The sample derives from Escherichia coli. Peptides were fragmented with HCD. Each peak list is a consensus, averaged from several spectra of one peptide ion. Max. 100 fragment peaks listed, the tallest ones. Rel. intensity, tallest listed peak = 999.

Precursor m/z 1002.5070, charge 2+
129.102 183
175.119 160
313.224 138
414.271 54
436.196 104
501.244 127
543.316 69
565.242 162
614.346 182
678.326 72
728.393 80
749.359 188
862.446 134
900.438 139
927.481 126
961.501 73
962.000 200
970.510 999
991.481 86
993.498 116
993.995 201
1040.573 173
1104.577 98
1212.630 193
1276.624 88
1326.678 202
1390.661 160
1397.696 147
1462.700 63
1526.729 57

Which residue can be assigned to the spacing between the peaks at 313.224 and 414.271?
The gap is 101.047, which matches threonine (T), residue mass 101.048.

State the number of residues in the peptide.
Its length is 18 residues.

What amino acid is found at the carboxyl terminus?
Residue: arginine (R).

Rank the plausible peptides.
#1 KALTEANGDIELAIENM[Oxidation]R [99%]

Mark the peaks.
y1: 175.119
b3: 313.224
b4: 414.271
y3: 436.196
y4-CH4SO: 501.244
b5: 543.316
y4: 565.242
b6: 614.346
y5: 678.326
b7: 728.393
y6: 749.359
y7: 862.446
b9: 900.438
y8-CH4SO: 927.481
p-CH4SO(2+): 970.510
y8: 991.481
p-H2O(2+): 993.498
p-NH3(2+): 993.995
y9-CH4SO: 1040.573
y9: 1104.577
y11-CH4SO: 1212.630
y11: 1276.624
b13: 1326.678
y12: 1390.661
y13-CH4SO: 1397.696
y14-CH4SO: 1526.729

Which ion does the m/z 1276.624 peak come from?
Ion y11 is the peak at m/z 1276.624: the last 11 residues (GDIELAIENMR), charge 1+.

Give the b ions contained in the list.
b3, b4, b5, b6, b7, b9 and b13.